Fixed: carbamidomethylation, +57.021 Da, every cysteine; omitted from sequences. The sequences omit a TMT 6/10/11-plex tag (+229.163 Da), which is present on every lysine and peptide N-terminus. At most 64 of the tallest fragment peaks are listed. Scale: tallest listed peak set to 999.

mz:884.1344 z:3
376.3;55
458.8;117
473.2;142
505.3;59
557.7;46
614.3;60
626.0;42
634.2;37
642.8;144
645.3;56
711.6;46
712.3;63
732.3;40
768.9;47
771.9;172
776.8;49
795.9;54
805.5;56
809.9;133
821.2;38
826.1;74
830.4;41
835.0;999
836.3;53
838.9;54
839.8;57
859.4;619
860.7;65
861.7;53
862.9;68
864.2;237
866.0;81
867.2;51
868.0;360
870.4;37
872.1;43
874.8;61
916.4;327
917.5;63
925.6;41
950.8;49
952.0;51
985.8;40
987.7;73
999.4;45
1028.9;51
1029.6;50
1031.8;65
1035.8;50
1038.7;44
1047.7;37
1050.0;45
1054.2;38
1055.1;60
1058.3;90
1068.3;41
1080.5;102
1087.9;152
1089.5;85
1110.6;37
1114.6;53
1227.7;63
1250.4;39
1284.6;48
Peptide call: THLAYALDLGSS(ph)PVPSSTAPK, probability 90%; or THLAYALDLGS(ph)SPVPSSTAPK, probability 10%
Chemical formula: C110[13C]8H191N26[15N]2O38P
Monoisotopic mass: 2649.3821 Da
Precursor error: -0.3 ppm
Share of listed intensity explained: 41%
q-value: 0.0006
Protein's organism: Homo sapiens
Neutral mass: 2649.381 Da
Fragment ions (first sequence):
376.3;55 (y1)
458.8;117 (y7++)
473.2;142 (y2)
505.3;59 (unknown)
557.7;46 (unknown)
614.3;60 (unknown)
626.0;42 (unknown)
634.2;37 (unknown)
642.8;144 (b10++)
645.3;56 (y4)
711.6;46 (unknown)
712.3;63 (y12++)
732.3;40 (y5)
768.9;47 (y13++)
771.9;172 (unknown)
776.8;49 (unknown)
795.9;54 (unknown)
805.5;56 (unknown)
809.9;133 (b13-H2O++ or b13-NH3++)
821.2;38 (unknown)
826.1;74 (unknown)
830.4;41 (unknown)
835.0;999 (unknown)
836.3;53 (unknown)
838.9;54 (unknown)
839.8;57 (unknown)
859.4;619 (b14-H2O++ or b14-NH3++)
860.7;65 (unknown)
861.7;53 (unknown)
862.9;68 (unknown)
864.2;237 (unknown)
866.0;81 (unknown)
867.2;51 (unknown)
868.0;360 (b14++)
870.4;37 (unknown)
872.1;43 (unknown)
874.8;61 (unknown)
916.4;327 (y7)
917.5;63 (y7 isotope)
925.6;41 (unknown)
950.8;49 (unknown)
952.0;51 (unknown)
985.8;40 (unknown)
987.7;73 (unknown)
999.4;45 (b7)
1028.9;51 (unknown)
1029.6;50 (unknown)
1031.8;65 (unknown)
1035.8;50 (unknown)
1038.7;44 (unknown)
1047.7;37 (unknown)
1050.0;45 (unknown)
1054.2;38 (unknown)
1055.1;60 (unknown)
1058.3;90 (unknown)
1068.3;41 (unknown)
1080.5;102 (b19-H2O++)
1087.9;152 (unknown)
1089.5;85 (b19++ or b20-H3PO4++)
1110.6;37 (unknown)
1114.6;53 (b8)
1227.7;63 (b9)
1250.4;39 (unknown)
1284.6;48 (b10)

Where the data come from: Organism(s): Homo sapiens. Sample conditions: strain: HEK293T; material: cells; extract: phosphopeptide enrichment (Fe-NTA); fraction: 1. The protein sample was treated with trypsin for digestion. Mass spectrometer: Orbitrap Fusion Lumos. Fragmentation method: CID. Fragment masses are of low resolution, good to about 0.5 m/z.